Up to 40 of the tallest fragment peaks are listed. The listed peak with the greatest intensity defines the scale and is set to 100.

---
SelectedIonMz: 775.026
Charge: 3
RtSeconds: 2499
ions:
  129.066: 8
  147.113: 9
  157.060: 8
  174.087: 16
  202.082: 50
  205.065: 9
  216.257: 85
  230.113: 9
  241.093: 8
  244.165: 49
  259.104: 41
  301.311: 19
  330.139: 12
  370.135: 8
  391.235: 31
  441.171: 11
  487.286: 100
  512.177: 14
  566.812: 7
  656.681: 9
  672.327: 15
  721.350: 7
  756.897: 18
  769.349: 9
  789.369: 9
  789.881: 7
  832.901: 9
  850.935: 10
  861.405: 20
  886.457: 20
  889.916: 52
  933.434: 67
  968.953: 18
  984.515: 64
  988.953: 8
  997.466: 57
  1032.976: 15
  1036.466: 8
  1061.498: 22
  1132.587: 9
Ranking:
1. NSGAGASGGSGSGEN(+0.98)GRVVSQDFPK (fairly high, 85%)
2. something unlisted (very low, 15%)
Modified residues: deamidation on N15
Chemical formula: C93H147N31O39
Monoisotopic mass: 2322.0472 Da
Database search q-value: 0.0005
Species: Mus musculus
Precursor neutral mass: 2322.056 Da
Peak identities: internal GA at 129.066, y1+ at 147.113, a2+ at 174.087, b2+ at 202.082, b3-H2O+ at 241.093, y2+ at 244.165, b3+ at 259.104, b4+ at 330.139, b5-NH3+ at 370.135, y3+ at 391.235, b6-NH3+ at 441.171, y10++ at 566.812, y6+ at 721.350, p-NH3+++ at 769.349, y15++ at 789.369, y16++ at 832.901, y17++ at 861.405, y18++ at 889.916, y19++ at 933.434, y20++ at 968.953, y21-NH3++ at 988.953, y21++ at 997.466, y22++ at 1032.976, y23++ at 1061.498

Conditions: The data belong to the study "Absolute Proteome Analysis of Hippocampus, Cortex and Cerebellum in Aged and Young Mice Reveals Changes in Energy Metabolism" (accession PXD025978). organism=Mus musculus. Sample details: strain: C57BL/10J; extract: SDS lysate, MED FASP LysC and trypsin digest. For digestion, trypsin was used. These are HCD spectra acquired on Q Exactive HF.